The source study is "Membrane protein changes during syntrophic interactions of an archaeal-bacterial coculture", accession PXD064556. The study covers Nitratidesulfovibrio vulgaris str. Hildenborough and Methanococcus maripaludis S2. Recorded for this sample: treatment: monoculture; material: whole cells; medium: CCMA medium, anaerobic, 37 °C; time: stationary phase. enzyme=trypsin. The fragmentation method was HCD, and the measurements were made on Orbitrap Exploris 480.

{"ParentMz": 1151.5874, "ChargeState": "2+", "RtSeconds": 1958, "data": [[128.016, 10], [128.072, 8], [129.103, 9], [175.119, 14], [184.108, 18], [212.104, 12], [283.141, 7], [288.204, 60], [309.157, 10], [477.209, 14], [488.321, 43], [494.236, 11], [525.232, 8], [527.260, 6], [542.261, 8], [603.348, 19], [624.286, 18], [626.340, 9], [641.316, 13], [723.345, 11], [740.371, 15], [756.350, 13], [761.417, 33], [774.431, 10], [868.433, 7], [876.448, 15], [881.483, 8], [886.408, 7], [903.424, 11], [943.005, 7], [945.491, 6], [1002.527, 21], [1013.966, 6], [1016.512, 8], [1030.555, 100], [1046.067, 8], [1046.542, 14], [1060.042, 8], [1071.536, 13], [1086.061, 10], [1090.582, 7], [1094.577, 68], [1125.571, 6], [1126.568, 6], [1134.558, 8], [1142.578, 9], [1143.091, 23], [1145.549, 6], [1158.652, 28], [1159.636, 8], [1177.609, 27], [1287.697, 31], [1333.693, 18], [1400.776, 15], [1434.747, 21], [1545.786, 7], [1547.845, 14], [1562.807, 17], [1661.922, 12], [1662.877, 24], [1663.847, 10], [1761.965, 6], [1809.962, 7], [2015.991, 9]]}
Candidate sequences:
1) NPPNAFVQTGVSTIDGTN(+0.98)TLVR - high, 98%
Elemental formula: C99H160N28O35; Mass error: +0.1 ppm; Protein: A-type ATP synthase subunit B (atpB, Q6LYE6); Residues: 127-148
Marked peaks: y1 175.119; a2 184.108; b2 212.104; int PNA 283.141; b3 309.157; b5-NH3 477.209; y4 488.321; b5 494.236; int PPNAF 527.260; y5 603.348; b7-NH3 723.345; b7 740.371; y7 761.417; b8 868.433; y8 876.448; y21-NH3²⁺ 1086.061; y10 1090.582; y21²⁺ 1094.577; b11 1125.571; b11 M+1 1126.568; precursor-H2O²⁺ 1142.578; y11 1177.609; y13 1333.693; y14 1434.747; y15-NH3 1545.786; y15 1562.807